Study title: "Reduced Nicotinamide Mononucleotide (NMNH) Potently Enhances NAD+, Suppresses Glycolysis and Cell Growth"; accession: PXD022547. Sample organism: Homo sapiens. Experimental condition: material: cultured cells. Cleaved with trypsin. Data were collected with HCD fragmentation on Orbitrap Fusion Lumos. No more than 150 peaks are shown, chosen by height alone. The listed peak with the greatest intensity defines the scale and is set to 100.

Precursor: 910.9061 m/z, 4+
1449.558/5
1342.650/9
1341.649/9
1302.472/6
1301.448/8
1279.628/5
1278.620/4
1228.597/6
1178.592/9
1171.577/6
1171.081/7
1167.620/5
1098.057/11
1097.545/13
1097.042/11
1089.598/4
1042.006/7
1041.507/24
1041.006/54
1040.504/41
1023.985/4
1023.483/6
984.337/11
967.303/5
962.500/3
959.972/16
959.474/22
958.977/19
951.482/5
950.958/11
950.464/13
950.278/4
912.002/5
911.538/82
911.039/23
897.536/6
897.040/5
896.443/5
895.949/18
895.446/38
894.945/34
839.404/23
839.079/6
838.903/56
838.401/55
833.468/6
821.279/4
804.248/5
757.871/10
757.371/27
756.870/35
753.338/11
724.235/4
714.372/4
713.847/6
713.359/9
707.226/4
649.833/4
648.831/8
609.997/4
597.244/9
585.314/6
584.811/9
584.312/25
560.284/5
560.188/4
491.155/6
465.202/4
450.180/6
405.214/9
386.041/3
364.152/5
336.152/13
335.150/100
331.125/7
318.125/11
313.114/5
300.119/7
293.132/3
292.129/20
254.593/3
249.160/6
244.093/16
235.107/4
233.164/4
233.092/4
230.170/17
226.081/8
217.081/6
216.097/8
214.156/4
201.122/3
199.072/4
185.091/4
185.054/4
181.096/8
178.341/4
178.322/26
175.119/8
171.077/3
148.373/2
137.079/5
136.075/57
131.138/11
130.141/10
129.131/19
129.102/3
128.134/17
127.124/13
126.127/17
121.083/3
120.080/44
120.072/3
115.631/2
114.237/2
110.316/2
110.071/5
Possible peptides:
* NESC[Carbamidomethyl]SENYTTDFIYQLYSEEGK[TMT6plex]GVFDC[Carbamidomethyl]R 99%
Modified residues: carbamidomethylation on C4, a TMT 6/10/11-plex tag on K22 and carbamidomethylation on C27; Formula: C154[13C]4H231N38[15N]O56S2; Error: -0.5 ppm; Explained intensity: 75%; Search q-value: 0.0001; Source protein: ATP-dependent 6-phosphofructokinase, platelet type (PFKP, Q01813); Position in protein: 638-665; Protein's organism: Homo sapiens; Measured neutral mass: 3639.595 Da; Order not shown by the fragments: N1-E2, S5-E6, T10-D11, G21-K22, G23-V24
Marked peaks: 175.119: y1, 335.150: y2, 450.180: y3, 597.244: y4, 753.338: y6, 1167.620: y8, 584.312: y8^2+, 648.831: y9^2+, 713.359: y10^2+, 756.870: y11^2+, 838.401: y12^2+, 894.945: y13^2+, 958.977: y14^2+, 1040.504: y15^2+, 1097.042: y16^2+, 1278.620: y19^2+, 244.093: b2, 331.125: b3, 491.155: b4, 707.226: b6, 821.279: b7, 984.337: b8, 1301.448: b11, 318.125: y2-NH3, 217.081: y3-NH3^2+, 1279.628: y9-NH3, 950.464: y14-NH3^2+, 226.081: b2-H2O, 313.114: b3-H2O, 804.248: b7-NH3, 967.303: b8-NH3, 216.097: a2, 292.129: internal YQ, 364.152: internal TDF, 405.214: internal IYQ, 120.080: immonium F, 136.075: immonium Y, 230.170: cleaved tag, 126.127: tag reporter, 127.124: tag reporter, 128.134: tag reporter, 129.131: tag reporter, 130.141: tag reporter, 131.138: tag reporter, 121.083: immonium F isotope, 137.079: immonium Y isotope, 293.132: internal YQ isotope, 336.152: y2 isotope, 584.811: y8^2+ isotope, 585.314: y8^2+ 2nd isotope, 757.371: y11^2+ isotope, 757.871: y11^2+ 2nd isotope, 838.903: y12^2+ isotope, 839.404: y12^2+ 2nd isotope, 895.446: y13^2+ isotope, 895.949: y13^2+ 2nd isotope, 896.443: y13^2+ 3rd isotope, 950.958: y14-NH3^2+ isotope, 959.474: y14^2+ isotope, 959.972: y14^2+ 2nd isotope, 1041.006: y15^2+ isotope, 1041.507: y15^2+ 2nd isotope, 1042.006: y15^2+ 3rd isotope, 1097.545: y16^2+ isotope